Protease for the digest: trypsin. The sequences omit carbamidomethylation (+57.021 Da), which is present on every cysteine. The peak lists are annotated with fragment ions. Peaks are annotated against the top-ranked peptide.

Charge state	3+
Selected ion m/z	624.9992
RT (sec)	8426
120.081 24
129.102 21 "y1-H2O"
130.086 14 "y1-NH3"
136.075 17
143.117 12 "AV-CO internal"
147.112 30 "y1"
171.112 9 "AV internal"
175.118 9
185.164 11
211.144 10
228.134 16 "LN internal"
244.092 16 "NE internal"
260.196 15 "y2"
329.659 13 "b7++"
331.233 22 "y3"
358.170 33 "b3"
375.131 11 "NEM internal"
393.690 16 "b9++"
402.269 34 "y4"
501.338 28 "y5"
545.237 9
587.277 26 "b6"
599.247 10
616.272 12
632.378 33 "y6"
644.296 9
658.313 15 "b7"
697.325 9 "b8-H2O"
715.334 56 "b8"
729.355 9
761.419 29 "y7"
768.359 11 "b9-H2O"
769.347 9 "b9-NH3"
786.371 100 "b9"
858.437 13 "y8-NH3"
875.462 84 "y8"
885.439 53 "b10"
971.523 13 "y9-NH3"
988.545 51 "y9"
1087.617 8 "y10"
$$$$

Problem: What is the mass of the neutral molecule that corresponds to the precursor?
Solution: 1871.976 Da, from (m/z − 1.00728) × 3.

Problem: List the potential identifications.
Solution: NKDTGAAGAVLNEMVAAIK (prob. 99%)

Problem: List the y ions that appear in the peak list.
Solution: y1, y2, y3, y4, y5, y6, y7, y8, y9 and y10.

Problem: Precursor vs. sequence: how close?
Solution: Against the calculated m/z of 624.9998, the error is -0.9 ppm.